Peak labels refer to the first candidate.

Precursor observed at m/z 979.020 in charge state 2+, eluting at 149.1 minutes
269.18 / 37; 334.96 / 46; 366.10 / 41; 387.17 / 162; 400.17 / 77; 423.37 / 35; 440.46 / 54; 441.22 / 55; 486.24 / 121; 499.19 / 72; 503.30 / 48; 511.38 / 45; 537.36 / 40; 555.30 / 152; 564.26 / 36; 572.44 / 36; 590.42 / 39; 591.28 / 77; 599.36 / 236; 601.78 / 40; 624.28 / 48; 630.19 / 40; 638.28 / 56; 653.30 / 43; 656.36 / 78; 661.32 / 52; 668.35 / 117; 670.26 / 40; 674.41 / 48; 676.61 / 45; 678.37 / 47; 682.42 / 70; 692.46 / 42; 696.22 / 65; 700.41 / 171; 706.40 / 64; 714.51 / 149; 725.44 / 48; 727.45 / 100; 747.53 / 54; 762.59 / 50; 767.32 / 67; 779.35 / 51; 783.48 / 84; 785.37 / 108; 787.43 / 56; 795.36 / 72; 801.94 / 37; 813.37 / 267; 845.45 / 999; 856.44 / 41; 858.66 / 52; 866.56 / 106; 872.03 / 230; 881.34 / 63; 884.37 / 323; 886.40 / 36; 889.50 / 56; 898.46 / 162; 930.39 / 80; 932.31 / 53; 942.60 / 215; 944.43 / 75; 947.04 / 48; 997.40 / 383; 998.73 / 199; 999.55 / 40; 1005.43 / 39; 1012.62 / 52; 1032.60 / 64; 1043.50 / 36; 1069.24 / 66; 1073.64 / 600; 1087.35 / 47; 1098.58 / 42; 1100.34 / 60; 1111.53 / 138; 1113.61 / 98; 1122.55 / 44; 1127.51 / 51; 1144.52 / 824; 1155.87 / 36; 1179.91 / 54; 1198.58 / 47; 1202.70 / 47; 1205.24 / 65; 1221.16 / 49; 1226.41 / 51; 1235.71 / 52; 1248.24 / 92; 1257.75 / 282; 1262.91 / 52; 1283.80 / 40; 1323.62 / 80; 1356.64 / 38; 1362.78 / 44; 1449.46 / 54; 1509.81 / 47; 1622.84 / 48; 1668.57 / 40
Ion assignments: 590.42 -> y6, 661.32 -> y7 +A, 845.45 -> y9 +PS, 1073.64 -> y11 +ID, 1144.52 -> y12 +A, 1257.75 -> y13 +I, 1356.64 -> y14 +V, 872.03 -> y18^2, 486.24 -> b5, 700.41 -> b7 +DV, 813.37 -> b8 +I, 884.37 -> b9 +A, 997.40 -> b10 +I, 1622.84 -> b17, 942.60 -> y10-H2O, 1127.51 -> y12-NH3, 727.45 -> y15-H2O^2, 682.42 -> b7-H2O, 795.36 -> b8-H2O, 866.56 -> b9-H2O, 785.37 -> a8, 856.44 -> a9
Best candidate: DVPSSDVIAIDPSAALATSK, probability 0.99
Formula: C84H141N21O32
Share of listed intensity explained: 51%

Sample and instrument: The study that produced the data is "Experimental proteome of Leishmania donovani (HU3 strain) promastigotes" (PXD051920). The biological material was derived from Leishmania donovani. Experimental condition: strain: HU3; material: promastigote cells; time: mid-logarithmic growth phase; medium: RPMI with 10% fetal bovine serum and hemin. Proteins were subjected to digestion with trypsin. Instrument for these spectra: LTQ Orbitrap Velos. The fragment scans are low resolution (about ±0.5 m/z).